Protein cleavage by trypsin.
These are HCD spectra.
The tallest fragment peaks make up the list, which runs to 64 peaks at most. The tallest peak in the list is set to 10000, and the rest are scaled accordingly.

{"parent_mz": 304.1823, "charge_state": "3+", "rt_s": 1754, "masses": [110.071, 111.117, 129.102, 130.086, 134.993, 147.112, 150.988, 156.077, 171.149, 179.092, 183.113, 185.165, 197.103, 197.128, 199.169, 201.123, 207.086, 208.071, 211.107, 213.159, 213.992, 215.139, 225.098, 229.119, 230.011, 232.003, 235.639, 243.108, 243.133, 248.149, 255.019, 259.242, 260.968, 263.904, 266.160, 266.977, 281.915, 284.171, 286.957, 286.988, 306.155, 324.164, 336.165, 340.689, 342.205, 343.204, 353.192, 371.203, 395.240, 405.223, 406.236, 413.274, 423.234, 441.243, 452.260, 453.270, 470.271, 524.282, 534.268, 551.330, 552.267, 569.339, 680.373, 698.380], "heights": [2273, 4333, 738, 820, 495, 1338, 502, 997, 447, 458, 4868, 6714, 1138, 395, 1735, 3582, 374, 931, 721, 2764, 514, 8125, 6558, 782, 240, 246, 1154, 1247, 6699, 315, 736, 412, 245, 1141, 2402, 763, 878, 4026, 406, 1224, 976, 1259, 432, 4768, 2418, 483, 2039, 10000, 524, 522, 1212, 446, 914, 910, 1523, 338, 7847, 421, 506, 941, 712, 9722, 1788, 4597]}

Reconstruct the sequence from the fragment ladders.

Neutral precursor mass: 909.525 Da, from m/z 304.1823 at charge 3+.

In the y series, reading runs from the C-terminus and begins at water plus a proton (19.018):
y1 147.112: +128.094 = K
y2 284.171: +137.059 = H
y3 371.203: +87.032 = S
y4 470.271: +99.068 = V
y5 569.339: +99.068 = V
y6 698.380: +129.041 = E
Intact peptide (MH+) less the final y ion: 212.15 = a gap that fits L/I + V (order open)

b ladder from the N-terminus, baseline proton = 1.007:
b2 213.159: +212.152 = a gap that fits L/I + V (order open)
b3 342.205: +129.046 = E

So far the sequence reads <gap 212.152>EVVSHK, with masses in place of the unread parts.

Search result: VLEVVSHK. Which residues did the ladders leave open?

212.152 Da is VL, whose residues add up to 212.152.
Calculated mass 909.528 Da; observed 909.525 Da.

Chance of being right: 99%
Fragment assignments: 371.203 (y3); 569.339 (y5); 215.139 (int LE-CO); 470.271 (y4); 185.165 (a2); 243.133 (int LE); 225.098 (int SH); 340.689 (y6-H2O²⁺); 698.380 (y6); 284.171 (y2); 201.123 (int EV-CO); 213.159 (b2); 342.205 (b3); 266.160 (y2-H2O); 110.071 (imm H); 353.192 (y3-H2O); 680.373 (y6-H2O); 452.260 (y4-H2O); 147.112 (y1); 324.164 (int VSH); 406.236 (y7²⁺); 235.639 (y4²⁺); 197.103 (int SH-CO); 306.155 (int VSH-H2O); 551.330 (y5-H2O); 423.234 (int VVSH); 130.086 (y1-NH3); 229.119 (int EV); 129.102 (y1-H2O); 211.107 (int EV-H2O); 207.086 (int SH-H2O)